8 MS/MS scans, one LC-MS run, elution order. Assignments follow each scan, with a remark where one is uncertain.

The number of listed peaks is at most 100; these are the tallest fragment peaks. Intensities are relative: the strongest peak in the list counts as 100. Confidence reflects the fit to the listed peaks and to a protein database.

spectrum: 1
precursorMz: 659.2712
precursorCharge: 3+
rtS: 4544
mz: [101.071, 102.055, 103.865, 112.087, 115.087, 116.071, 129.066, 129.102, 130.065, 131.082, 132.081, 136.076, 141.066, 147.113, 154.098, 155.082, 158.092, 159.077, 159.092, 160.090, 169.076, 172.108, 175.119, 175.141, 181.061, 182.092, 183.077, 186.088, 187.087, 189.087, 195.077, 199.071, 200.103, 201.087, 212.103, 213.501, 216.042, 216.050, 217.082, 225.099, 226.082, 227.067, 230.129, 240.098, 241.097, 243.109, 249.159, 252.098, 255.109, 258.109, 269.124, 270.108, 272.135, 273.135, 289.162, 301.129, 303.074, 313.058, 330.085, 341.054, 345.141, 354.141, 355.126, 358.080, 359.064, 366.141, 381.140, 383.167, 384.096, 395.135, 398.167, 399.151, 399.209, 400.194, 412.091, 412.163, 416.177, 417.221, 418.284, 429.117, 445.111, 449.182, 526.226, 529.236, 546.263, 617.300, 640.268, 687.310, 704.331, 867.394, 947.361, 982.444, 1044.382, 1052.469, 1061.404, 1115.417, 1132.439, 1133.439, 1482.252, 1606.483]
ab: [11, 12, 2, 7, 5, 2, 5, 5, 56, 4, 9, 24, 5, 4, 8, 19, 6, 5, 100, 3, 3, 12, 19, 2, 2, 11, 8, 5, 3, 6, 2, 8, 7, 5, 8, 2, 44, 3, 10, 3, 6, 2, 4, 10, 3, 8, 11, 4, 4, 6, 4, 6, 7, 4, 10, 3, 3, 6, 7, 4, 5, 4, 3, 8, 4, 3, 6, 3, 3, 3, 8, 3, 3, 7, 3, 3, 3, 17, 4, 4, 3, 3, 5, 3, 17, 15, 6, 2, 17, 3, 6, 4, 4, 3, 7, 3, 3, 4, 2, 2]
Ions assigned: {"y1": 175.119, "y2": 289.162, "y3": 417.221, "y4": 546.263, "y5": 617.300, "y6": 704.331, "y7": 947.361, "y8": 1061.404, "y9": 1132.439, "b2": 200.103, "b4": 416.177, "y1-NH3": 158.092, "y2-NH3": 272.135, "y3-H2O": 399.209, "y3-NH3": 400.194, "y4-NH3": 529.236, "y6-NH3": 687.310, "y8-NH3": 1044.382, "y9-NH3": 1115.417, "b2-H2O": 182.092, "b2-NH3": 183.077, "b3-H2O": 269.124, "b3-NH3": 270.108, "b4-H2O": 398.167, "b4-NH3": 399.151, "b5-H2O": 526.226, "b6-H2O": 640.268, "a1": 101.071, "a2": 172.108, "int(AS-CO)": 131.082, "int(AS-H2O)": 141.066, "int(AS)": 159.077, "int(AN)": 186.088, "int(SE-CO)": 189.087, "int(SE-H2O)": 199.071, "int(AE)": 201.087, "int(SE)": 217.082, "int(EQ-H2O)": 240.098, "int(QN)": 243.109, "int(EQ)": 258.109, "int(NW-CO)": 273.135, "int(NW)": 301.129, "int(NY(ph)-CO)": 330.085, "int(SEQ)": 345.141, "int(NY(ph))": 358.080, "int(ANY(ph))": 429.117, "int(NY(ph)S)": 445.111, "immonium E": 102.055, "immonium R-NH3": 112.087, "immonium Y": 136.076, "immonium W": 159.092, "immonium Y(ph)": 216.042}
Shortlist:
1. QASEQNWANY(ph)SAEQNR [firm]

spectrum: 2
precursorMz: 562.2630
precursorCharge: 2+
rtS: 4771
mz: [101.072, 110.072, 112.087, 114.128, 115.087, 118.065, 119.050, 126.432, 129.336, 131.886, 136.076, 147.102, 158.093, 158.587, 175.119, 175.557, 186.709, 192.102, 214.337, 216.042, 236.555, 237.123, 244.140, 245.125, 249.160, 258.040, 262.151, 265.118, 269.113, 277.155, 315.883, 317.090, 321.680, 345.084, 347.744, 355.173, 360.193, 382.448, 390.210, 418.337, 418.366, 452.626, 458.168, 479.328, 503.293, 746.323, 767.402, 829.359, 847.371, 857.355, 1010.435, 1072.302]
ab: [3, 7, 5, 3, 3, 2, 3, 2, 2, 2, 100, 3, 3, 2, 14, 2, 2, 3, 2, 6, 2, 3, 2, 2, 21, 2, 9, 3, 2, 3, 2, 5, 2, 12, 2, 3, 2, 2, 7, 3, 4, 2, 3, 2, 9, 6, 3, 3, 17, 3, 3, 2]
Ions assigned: {"y1": 175.119, "y2": 262.151, "y3": 390.210, "y4": 503.293, "y5": 746.323, "y6": 847.371, "y7": 1010.435, "b2": 277.155, "y1-NH3": 158.093, "y2-H2O": 244.140, "y2-NH3": 245.125, "y6-H2O": 829.359, "b3-H2O": 360.193, "a2": 249.160, "int(YT-CO)": 237.123, "int(YT)": 265.118, "int(TY(ph)-CO)": 317.090, "int(TY(ph))": 345.084, "int(TY(ph)I)": 458.168, "immonium Q": 101.072, "immonium R-NH3": 112.087, "immonium Y": 136.076, "immonium Y(ph)": 216.042}
Shortlist:
1. LYTY(ph)IQSR [firm]

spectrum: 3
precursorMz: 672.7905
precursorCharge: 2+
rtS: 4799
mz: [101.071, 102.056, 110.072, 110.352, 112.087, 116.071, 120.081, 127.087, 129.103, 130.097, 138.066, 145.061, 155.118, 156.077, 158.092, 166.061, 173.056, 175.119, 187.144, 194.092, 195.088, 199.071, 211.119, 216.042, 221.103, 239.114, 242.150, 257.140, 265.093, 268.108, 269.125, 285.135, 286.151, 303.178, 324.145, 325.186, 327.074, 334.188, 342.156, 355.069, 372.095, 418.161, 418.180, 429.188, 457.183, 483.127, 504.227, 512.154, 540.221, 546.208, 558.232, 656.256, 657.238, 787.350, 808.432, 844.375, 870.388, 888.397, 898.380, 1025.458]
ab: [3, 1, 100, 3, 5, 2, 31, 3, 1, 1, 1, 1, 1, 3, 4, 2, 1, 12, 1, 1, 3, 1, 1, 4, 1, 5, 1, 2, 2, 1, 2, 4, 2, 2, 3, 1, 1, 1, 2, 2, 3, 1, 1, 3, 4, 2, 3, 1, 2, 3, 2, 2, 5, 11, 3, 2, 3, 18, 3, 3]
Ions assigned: {"y1": 175.119, "y2": 303.178, "y3": 546.208, "y5": 787.350, "y6": 888.397, "y7": 1025.458, "b2": 173.056, "b4": 457.183, "b5": 558.232, "y1-NH3": 158.092, "y2-NH3": 286.151, "y4-H2O": 656.256, "y4-NH3": 657.238, "y6-H2O": 870.388, "y7-H2O(2+)": 504.227, "b5-H2O": 540.221, "a2": 145.061, "a4": 429.188, "int(HT-CO)": 211.119, "int(HT-H2O)": 221.103, "int(HT)": 239.114, "int(LQ)": 242.150, "int(FH-CO)": 257.140, "int(FH)": 285.135, "int(GFH)": 342.156, "int(QY(ph))": 372.095, "immonium Q": 101.071, "immonium H": 110.072, "immonium R-NH3": 112.087, "immonium F": 120.081, "immonium Y(ph)": 216.042}
Shortlist:
1. DGFHTLQY(ph)QR [firm]

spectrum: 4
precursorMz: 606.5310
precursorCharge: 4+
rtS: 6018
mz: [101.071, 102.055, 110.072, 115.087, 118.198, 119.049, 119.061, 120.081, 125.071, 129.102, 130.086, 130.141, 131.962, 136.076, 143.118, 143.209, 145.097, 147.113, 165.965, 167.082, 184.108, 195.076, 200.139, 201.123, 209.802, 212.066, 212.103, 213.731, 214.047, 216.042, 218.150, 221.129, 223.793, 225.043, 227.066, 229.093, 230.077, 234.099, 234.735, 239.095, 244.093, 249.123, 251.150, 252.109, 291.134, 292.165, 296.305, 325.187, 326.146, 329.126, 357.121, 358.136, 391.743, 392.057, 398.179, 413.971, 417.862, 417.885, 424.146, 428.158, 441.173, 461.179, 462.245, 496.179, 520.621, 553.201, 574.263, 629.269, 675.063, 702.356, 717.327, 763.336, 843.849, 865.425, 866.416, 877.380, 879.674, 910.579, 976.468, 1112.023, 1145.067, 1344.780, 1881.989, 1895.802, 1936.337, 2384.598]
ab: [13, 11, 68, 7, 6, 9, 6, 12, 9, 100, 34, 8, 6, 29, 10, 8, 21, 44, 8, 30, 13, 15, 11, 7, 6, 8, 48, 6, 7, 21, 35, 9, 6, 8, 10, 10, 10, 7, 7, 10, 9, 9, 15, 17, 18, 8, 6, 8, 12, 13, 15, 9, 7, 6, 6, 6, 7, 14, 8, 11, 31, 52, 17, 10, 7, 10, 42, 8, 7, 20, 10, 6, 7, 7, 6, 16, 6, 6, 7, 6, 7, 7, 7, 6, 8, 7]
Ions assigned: {"y1": 147.113, "y2": 218.150, "y3": 461.179, "y4": 574.263, "y5": 702.356, "y6": 865.425, "y11(2+)": 717.327, "b2": 212.103, "b3": 325.187, "b4": 462.245, "b8": 877.380, "y1-H2O": 129.102, "y1-NH3": 130.086, "y2-H2O": 200.139, "y2-NH3": 201.123, "b2-NH3": 195.076, "a2": 184.108, "int(PNN)": 326.146, "int(NDQ)": 358.136, "int(LY(ph)A)": 428.158, "int(PNND)": 441.173, "int(HNED)": 496.179, "immonium Q": 101.071, "immonium E": 102.055, "immonium H": 110.072, "immonium Y": 136.076, "immonium Y(ph)": 216.042}
Shortlist:
1. NPLHNEDGLPNNDQYKLY(ph)AK [firm]

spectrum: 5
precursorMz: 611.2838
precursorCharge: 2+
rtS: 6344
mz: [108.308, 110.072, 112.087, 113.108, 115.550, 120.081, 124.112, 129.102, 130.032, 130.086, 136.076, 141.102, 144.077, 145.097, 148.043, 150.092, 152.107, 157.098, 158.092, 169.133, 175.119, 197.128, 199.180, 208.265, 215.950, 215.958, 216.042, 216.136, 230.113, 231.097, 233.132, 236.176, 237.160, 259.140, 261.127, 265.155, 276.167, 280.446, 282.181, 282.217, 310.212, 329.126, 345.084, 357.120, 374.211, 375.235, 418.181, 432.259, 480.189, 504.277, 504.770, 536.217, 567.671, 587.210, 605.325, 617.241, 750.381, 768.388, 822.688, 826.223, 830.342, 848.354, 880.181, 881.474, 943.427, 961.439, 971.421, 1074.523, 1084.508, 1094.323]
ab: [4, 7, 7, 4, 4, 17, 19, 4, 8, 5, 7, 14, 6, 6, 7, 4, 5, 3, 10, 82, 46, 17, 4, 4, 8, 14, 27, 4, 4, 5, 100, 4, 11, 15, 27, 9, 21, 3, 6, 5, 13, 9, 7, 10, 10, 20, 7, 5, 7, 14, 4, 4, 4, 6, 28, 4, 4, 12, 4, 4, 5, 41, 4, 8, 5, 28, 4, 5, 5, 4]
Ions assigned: {"y1": 175.119, "y2": 276.167, "y3": 375.235, "y4": 504.277, "y5": 605.325, "y6": 848.354, "y7": 961.439, "y8": 1074.523, "b2": 261.127, "b3": 374.211, "b4": 617.241, "y1-NH3": 158.092, "y2-NH3": 259.140, "y6-H2O": 830.342, "y7-H2O": 943.427, "b2-CH4SO": 197.128, "b3-CH4SO": 310.212, "a2": 233.132, "int(TE)": 231.097, "int(LY(ph)-CO)": 329.126, "int(Y(ph)T)": 345.084, "int(LY(ph))": 357.120, "int(LY(ph)TE)": 587.210, "immonium R-NH3": 112.087, "immonium Y": 136.076, "immonium Y(ph)": 216.042}
Shortlist:
1. M(ox)LLY(ph)TEVTR [firm]

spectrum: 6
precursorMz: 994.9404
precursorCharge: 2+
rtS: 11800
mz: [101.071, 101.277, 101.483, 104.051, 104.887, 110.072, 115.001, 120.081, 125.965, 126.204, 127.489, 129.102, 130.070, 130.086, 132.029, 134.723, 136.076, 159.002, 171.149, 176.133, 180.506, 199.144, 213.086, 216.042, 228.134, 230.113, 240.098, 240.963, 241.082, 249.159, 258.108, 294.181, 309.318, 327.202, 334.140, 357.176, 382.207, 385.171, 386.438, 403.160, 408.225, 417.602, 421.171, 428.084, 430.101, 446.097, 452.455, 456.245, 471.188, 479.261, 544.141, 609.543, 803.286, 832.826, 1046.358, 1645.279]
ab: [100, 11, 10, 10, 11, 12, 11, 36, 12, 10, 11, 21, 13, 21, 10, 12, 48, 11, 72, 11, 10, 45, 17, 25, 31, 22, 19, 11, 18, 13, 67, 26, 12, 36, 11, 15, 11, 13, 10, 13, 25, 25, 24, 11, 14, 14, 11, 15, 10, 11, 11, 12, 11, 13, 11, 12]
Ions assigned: {"y2": 294.181, "y3": 408.225, "y4": 479.261, "b2": 199.144, "b3": 327.202, "b4": 456.245, "y1-H2O": 129.102, "y1-NH3": 130.086, "a2": 171.149, "int(DAF)": 334.140, "int(VQE)": 357.176, "int(QEY-H2O)": 403.160, "int(QEY)": 421.171, "int(S(ph)DY-H2O)": 428.084, "int(FS(ph)D)": 430.101, "int(S(ph)DY)": 446.097, "immonium Q": 101.071, "immonium F": 120.081, "immonium Y": 136.076}
Shortlist:
1. VVQEYIDAFS(ph)DYANFK [tentative]
2. VVQEYIDAFSDY(ph)ANFK [speculative]
3. VVQEY(ph)IDAFSDYANFK [speculative]
These differ only in where the modification sits.

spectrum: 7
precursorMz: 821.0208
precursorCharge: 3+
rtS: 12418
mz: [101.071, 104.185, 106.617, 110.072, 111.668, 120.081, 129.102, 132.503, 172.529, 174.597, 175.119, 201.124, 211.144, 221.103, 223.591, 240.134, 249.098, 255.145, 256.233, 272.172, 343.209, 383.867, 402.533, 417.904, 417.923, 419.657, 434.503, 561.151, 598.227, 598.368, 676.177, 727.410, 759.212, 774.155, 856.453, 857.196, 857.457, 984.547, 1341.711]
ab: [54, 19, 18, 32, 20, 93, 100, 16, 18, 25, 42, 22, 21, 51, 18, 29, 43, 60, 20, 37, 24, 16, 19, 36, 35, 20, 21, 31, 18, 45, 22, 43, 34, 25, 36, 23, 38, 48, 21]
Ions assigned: {"y1": 175.119, "y2": 272.172, "y3": 343.209, "y6": 598.368, "y7": 727.410, "y8": 856.453, "y9": 984.547, "b2": 249.098, "b5": 774.155, "y2-NH3": 255.145, "b4-H3PO4": 561.151, "b5-H3PO4": 676.177, "b6-H2O": 857.196, "a2": 221.103, "immonium Q": 101.071, "immonium H": 110.072, "immonium F": 120.081, "y8 M+1": 857.457}
Shortlist:
1. (pyro)-QHS(ph)Y(ph)DTFVDLQKEEAALAPR [good]

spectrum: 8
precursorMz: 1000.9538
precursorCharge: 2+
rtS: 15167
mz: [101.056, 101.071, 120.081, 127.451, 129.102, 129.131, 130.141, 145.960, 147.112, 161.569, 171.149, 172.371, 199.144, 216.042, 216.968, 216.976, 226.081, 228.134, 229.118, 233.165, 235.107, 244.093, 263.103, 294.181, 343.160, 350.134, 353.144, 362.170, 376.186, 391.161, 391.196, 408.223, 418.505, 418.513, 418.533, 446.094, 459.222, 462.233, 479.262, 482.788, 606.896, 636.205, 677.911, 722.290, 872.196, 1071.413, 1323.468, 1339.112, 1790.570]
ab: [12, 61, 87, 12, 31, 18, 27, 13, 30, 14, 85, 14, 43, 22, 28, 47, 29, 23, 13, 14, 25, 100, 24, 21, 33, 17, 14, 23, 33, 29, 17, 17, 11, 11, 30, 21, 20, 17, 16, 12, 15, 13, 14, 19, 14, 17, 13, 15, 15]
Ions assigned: {"y1": 147.112, "y2": 294.181, "y3": 408.223, "y4": 479.262, "y5": 722.290, "y8": 1071.413, "b2": 199.144, "y1-H2O": 129.102, "y3-NH3": 391.196, "y4-NH3": 462.233, "a2": 171.149, "int(VQD)": 343.160, "int(FSD)": 350.134, "int(DFI)": 376.186, "int(QDF)": 391.161, "int(SDY(ph))": 446.094, "immonium Q": 101.071, "immonium F": 120.081, "immonium Y(ph)": 216.042}
Shortlist:
1. VVQDFIDIFSDY(ph)ANFK [good]
2. VVQDFIDIFS(ph)DYANFK [speculative]
These differ only in where the modification sits.

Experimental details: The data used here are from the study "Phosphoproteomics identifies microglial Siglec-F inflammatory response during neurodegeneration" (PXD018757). The specimen is from Mus musculus. Experimental condition: method: TMT labelled, phosphopeptide enrichment, LC-MS/MS; extract: phosphotyrosine enrichment. Proteolysis was carried out with trypsin. Ion dissociation was performed by HCD.